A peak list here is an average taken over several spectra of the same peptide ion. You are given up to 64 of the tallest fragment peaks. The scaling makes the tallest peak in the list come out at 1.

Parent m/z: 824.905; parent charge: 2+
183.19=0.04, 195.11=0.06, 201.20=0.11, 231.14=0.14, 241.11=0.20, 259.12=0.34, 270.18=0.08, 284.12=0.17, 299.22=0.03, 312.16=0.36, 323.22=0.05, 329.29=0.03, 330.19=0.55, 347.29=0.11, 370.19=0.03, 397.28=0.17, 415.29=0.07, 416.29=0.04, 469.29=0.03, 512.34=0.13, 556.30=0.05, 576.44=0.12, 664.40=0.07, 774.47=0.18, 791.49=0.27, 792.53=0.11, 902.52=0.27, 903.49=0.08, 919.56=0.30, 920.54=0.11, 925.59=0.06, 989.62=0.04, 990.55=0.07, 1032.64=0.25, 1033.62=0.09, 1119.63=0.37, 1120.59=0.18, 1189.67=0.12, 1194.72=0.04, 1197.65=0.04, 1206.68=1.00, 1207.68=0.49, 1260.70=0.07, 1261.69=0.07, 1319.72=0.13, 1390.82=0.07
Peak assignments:
  347.29 y3
  576.44 y5
  791.49 y7
  919.56 y8
  1032.64 y9
  1119.63 y10
  1206.68 y11
  1319.72 y12
  1390.82 y13
  259.12 b2
  330.19 b3
  329.29 y3-H2O
  774.47 y7-NH3
  902.52 y8-NH3
  1189.67 y11-NH3
  241.11 b2-H2O
  312.16 b3-H2O
  512.34 b5-H2O
  231.14 a2
  415.29 a4
  792.53 y7 M+1
  903.49 y8-NH3 M+1
  920.54 y8 M+1
  1033.62 y9 M+1
  1120.59 y10 M+1
  1207.68 y11 M+1
Possible sequences:
1. EEAISSLQQSNDSLK | 99%
PTMs: none; Formula: C67H113N19O29; Matched intensity: 82%; Bonds covered: 9 of 14; Order not fixed by the main ion series: Q9-S10, N11-D12, S13-K15

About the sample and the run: Taxon: Zea mays. Fragmentation | HCD. Fragment m/z values are accurate only to about 0.5.